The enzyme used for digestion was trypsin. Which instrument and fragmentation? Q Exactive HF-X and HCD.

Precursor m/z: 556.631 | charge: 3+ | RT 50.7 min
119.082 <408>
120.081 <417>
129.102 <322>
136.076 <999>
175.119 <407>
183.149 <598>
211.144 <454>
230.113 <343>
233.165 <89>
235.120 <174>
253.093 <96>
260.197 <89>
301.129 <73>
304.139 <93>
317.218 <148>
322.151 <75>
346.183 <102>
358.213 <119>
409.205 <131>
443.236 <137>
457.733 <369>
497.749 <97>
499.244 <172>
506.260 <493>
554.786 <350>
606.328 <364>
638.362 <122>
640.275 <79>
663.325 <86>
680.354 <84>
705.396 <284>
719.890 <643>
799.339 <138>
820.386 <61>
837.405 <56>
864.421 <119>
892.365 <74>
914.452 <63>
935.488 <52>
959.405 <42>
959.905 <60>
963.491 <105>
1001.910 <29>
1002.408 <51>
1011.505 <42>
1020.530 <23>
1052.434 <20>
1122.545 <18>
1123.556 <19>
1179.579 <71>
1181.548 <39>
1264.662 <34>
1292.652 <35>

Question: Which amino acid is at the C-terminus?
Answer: K (lysine).

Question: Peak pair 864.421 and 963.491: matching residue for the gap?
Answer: The interval measures 99.070 and matches valine (V), residue mass 99.068.

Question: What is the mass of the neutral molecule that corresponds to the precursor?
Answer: Take the m/z, subtract 1.00728, multiply what remains by 3, and you get 1666.871 Da.

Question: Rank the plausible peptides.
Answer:
- TQYVRDTVVGTMGLK: firm, 99%

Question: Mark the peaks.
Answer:
* 129.102 = y(1)-H2O
* 136.076 = Imm-Y
* 230.113 = b(2)
* 260.197 = y(2)
* 317.218 = y(3)
* 606.328 = y(6)
* 638.362 = y(12)²⁺
* 705.396 = y(7)
* 719.890 = y(13)²⁺
* 864.421 = b(7)
* 935.488 = a(8)
* 963.491 = b(8)
* 1020.530 = y(10)

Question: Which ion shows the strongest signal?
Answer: At m/z 136.076: Imm-Y, corresponding to the immonium ion of tyrosine.

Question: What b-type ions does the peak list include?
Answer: b2, b7 and b8.